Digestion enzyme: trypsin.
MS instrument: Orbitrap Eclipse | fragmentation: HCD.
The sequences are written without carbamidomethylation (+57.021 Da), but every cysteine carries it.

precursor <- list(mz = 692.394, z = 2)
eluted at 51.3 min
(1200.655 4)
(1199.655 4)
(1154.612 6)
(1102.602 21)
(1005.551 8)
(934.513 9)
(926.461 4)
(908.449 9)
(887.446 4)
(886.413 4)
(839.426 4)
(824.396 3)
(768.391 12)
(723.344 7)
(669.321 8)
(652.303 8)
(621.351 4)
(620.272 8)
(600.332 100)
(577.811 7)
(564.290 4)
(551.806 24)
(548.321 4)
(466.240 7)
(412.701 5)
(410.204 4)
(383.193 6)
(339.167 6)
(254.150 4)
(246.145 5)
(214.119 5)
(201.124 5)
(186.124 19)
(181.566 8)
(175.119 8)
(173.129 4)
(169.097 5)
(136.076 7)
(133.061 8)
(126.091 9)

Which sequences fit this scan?
1. LAPPASK[Acetyl]INFQR	near certain

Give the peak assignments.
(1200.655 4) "y10 isotope"
(1199.655 4) "y10"
(1154.612 6) "?"
(1102.602 21) "y9"
(1005.551 8) "y8"
(934.513 9) "y7"
(926.461 4) "?"
(908.449 9) "?"
(887.446 4) "?"
(886.413 4) "?"
(839.426 4) "?"
(824.396 3) "?"
(768.391 12) "?"
(723.344 7) "?"
(669.321 8) "?"
(652.303 8) "?"
(621.351 4) "?"
(620.272 8) "?"
(600.332 100) "y10²⁺"
(577.811 7) "?"
(564.290 4) "y4"
(551.806 24) "y9²⁺"
(548.321 4) "?"
(466.240 7) "?"
(412.701 5) "?"
(410.204 4) "?"
(383.193 6) "?"
(339.167 6) "?"
(254.150 4) "?"
(246.145 5) "?"
(214.119 5) "?"
(201.124 5) "?"
(186.124 19) "?"
(181.566 8) "?"
(175.119 8) "y1"
(173.129 4) "?"
(169.097 5) "internal AP"
(136.076 7) "?"
(133.061 8) "?"
(126.091 9) "Imm-K(ac)-NH3"

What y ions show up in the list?
y1, y4, y7, y8, y9 and y10.